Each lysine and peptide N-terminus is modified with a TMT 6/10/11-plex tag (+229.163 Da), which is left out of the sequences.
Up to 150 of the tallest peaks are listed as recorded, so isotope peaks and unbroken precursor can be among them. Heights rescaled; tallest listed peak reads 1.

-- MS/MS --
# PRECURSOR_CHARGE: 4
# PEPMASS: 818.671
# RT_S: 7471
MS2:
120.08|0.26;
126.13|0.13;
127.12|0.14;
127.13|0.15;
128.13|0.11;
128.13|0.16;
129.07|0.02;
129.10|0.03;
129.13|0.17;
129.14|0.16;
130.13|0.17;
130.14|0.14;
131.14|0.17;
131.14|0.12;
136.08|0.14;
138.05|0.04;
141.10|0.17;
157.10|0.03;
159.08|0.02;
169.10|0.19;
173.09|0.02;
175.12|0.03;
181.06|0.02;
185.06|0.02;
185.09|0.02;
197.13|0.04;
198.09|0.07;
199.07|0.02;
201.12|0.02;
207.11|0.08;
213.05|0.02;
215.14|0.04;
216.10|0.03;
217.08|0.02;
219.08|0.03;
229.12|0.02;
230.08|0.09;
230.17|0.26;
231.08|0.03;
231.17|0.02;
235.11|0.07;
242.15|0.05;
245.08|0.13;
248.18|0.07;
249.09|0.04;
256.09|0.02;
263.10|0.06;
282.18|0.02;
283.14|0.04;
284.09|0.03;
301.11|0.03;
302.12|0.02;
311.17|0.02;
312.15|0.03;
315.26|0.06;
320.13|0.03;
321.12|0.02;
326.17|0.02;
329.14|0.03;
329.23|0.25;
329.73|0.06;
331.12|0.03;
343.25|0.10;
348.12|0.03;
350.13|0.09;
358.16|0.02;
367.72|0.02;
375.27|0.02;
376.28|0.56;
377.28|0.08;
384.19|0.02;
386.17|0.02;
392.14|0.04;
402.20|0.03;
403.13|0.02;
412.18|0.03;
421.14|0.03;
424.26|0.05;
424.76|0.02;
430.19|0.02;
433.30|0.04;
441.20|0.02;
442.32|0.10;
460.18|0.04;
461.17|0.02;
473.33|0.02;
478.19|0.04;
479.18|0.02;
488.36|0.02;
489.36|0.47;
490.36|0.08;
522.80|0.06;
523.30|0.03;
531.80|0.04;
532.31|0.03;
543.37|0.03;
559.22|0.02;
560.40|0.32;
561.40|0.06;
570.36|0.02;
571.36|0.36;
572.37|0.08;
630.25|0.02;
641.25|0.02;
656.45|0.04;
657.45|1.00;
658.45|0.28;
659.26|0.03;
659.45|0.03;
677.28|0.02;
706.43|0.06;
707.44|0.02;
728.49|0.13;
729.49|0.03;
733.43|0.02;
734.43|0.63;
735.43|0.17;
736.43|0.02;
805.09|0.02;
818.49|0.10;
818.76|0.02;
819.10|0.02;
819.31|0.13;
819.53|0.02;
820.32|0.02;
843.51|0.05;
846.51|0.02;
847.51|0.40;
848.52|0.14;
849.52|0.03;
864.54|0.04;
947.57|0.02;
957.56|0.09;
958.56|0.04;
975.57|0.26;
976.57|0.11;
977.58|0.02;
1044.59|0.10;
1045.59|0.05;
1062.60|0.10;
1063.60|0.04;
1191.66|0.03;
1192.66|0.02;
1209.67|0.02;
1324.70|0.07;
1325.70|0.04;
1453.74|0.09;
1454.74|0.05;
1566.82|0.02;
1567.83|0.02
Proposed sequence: IVEYLQSFDEITAM(+15.99)TGDGVNDAPALK - 99%
Calculated mass: 3270.6736 Da
Bond coverage: 18 of 25
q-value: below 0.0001
Source protein: Calcium-transporting ATPase (ATP2A1, A0A5F5PZQ9)
Organism: Equus caballus
Measured neutral mass: 3270.655 Da
Annotation: 120.08 [imm. F] | 126.13 [tag reporter] | 127.12 [tag reporter] | 127.13 [tag reporter] | 128.13 [tag reporter] | 128.13 [tag reporter] | 129.10 [int GV-CO] | 129.13 [tag reporter] | 129.14 [tag reporter] | 130.13 [tag reporter] | 130.14 [tag reporter] | 131.14 [tag reporter] | 131.14 [tag reporter] | 136.08 [imm. Y] | 141.10 [int AP-CO] | 157.10 [int GV] | 159.08 [int TG] | 169.10 [int AP] | 173.09 [int TA] | 197.13 [int IT-H2O] | 198.09 [int QS-H2O] | 201.12 [int VE-CO] | 207.11 [int SF-CO] | 215.14 [int IT] | 216.10 [int QS] | 217.08 [int DE-CO] | 219.08 [int AM(+15.99)] | 229.12 [int VE] | 230.08 [int ND] | 230.17 [cleaved tag] | 231.08 [int M(+15.99)T-H2O] | 231.17 [cleaved tag M+1] | 235.11 [int SF] | 242.15 [int LQ] | 245.08 [int DE] | 249.09 [int M(+15.99)T] | 263.10 [int FD] | 282.18 [int PAL] | 301.11 [int NDA] | 302.12 [int TAM(+15.99)-H2O] | 315.26 [a1] | 320.13 [int TAM(+15.99)] | 329.14 [int VND] | 329.23 [y4 2+] | 329.73 [y4 2+ M+1] | 331.12 [int TGDG] | 343.25 [b1] | 350.13 [int SFD] | 358.16 [int DEI] | 376.28 [y1] | 377.28 [y1 M+1] | 386.17 [int DGVN] | 392.14 [int FDE] | 421.14 [int M(+15.99)TGD] | 442.32 [b2] | 478.19 [int QSFD] | 479.18 [int SFDE] | 489.36 [y2] | 490.36 [y2 M+1] | 543.37 [a3] | 560.40 [y3] | 561.40 [y3 M+1] | 571.36 [b3] | 572.37 [b3 M+1] | 657.45 [y4] | 658.45 [y4 M+1] | 659.45 [y4 M+2] | 706.43 [a4] | 707.44 [a4 M+1] | 728.49 [y5] | 729.49 [y5 M+1] | 734.43 [b4] | 735.43 [b4 M+1] | 736.43 [b4 M+2] | 843.51 [y6] | 847.51 [b5] | 848.52 [b5 M+1] | 849.52 [b5 M+2] | 947.57 [a6] | 957.56 [y7] | 958.56 [y7 M+1] | 975.57 [b6] | 976.57 [b6 M+1] | 977.58 [b6 M+2] | 1044.59 [b7-H2O] | 1045.59 [b7-H2O M+1] | 1062.60 [b7] | 1063.60 [b7 M+1] | 1191.66 [b8-H2O] | 1192.66 [b8-H2O M+1] | 1209.67 [b8] | 1324.70 [b9] | 1325.70 [b9 M+1] | 1453.74 [b10] | 1454.74 [b10 M+1] | 1566.82 [b11] | 1567.83 [b11 M+1]

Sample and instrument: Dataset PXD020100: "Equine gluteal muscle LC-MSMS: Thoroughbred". Sampled organism(s): Equus caballus. The sample: strain: Thoroughbred; material: gluteus medius muscle; mixed groups: 5 RER-susceptible and 5 control horses in one TMT11 multiplex. Peptides were generated by digestion with trypsin. Analysis was carried out on Q Exactive HF.